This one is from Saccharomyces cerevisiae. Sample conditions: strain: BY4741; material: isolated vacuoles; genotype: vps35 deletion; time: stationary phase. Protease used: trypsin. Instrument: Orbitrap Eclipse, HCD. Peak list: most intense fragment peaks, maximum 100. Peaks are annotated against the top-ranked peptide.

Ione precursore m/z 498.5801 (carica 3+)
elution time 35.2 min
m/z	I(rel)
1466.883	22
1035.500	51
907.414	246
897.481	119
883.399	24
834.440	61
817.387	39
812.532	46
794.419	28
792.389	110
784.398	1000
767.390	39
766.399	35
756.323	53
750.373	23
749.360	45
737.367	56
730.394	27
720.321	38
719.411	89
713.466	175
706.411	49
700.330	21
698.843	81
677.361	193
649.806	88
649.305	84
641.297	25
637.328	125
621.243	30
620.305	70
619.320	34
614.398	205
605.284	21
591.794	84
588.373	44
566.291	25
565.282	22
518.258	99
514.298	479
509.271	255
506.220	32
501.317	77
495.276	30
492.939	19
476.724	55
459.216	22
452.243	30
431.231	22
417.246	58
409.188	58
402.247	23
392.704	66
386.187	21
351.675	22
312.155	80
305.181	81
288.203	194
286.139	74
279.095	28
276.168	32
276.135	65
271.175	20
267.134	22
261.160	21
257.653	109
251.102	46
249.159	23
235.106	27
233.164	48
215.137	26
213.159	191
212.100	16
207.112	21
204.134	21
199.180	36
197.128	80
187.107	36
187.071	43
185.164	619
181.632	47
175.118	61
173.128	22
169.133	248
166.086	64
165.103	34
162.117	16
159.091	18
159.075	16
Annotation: [(175.118, "y1"), (288.203, "y2"), (417.246, "y3"), (514.298, "y4"), (257.653, "y4(2+)"), (677.361, "y5"), (792.389, "y6"), (907.414, "y7"), (518.258, "y8(2+)"), (591.794, "y9(2+)"), (649.305, "y10(2+)"), (698.843, "y11(2+)"), (197.128, "b2"), (312.155, "b3"), (351.675, "b6(2+)"), (409.188, "b7(2+)"), (271.175, "y2-17"), (169.133, "a2"), (506.220, "int DFKD"), (649.806, "y10(2+) M+1")]
Best candidate: PVDFKDDYPELR - very high
Mods: none | Elemental formula: C68H100N16O22 | Monoisotopic mass: 1492.7198 Da | Intensity explained: 33% | Source protein: Glutathione transferase 3 (GTT3, P39996) | Protein's organism: Saccharomyces cerevisiae | Neutral mass: 1492.718 Da